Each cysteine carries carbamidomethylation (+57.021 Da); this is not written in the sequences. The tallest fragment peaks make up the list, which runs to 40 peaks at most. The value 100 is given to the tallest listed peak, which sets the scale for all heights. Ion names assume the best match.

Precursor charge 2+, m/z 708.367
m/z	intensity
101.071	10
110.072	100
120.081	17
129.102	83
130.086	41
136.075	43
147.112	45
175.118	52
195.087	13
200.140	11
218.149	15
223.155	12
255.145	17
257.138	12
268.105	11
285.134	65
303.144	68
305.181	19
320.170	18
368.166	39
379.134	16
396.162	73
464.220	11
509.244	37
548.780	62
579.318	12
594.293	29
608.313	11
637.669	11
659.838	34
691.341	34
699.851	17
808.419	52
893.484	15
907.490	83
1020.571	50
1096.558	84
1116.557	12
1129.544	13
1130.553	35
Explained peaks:
147.112	y1 +K
218.149	y2 +A
305.181	y3 +S
594.293	y6 +ASM
808.419	y8 +TI
907.490	y9 +V
1020.571	y10 +I
579.318	y11 2+ +H
396.162	b4
509.244	b5 +I
608.313	b6 +V
893.484	b9 +TIA
129.102	y1-H2O
130.086	y1-NH3
200.140	y2-H2O
379.134	b4-NH3
368.166	a4
699.851	prec-NH3 2+
195.087	int(GH)
110.072	immonium H
Sequence: NSGHIVTIASMSAK (confidence 99%)
Modifications: none; Molecular formula: C59H102N18O20S; Backbone bonds with an ion: 9 of 13; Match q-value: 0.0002; Measured neutral mass: 1414.719 Da

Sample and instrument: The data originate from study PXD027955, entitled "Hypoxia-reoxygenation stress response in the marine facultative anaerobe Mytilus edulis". Biological source: Mytilus edulis. Experimental condition: material: digestive gland mitochondria; extract: phosphoprotein enrichment; treatment: hypoxia-reoxygenation (10 min anoxia, 15 min reoxygenation). Protease for the digest: trypsin. Instrument for these spectra: Q Exactive.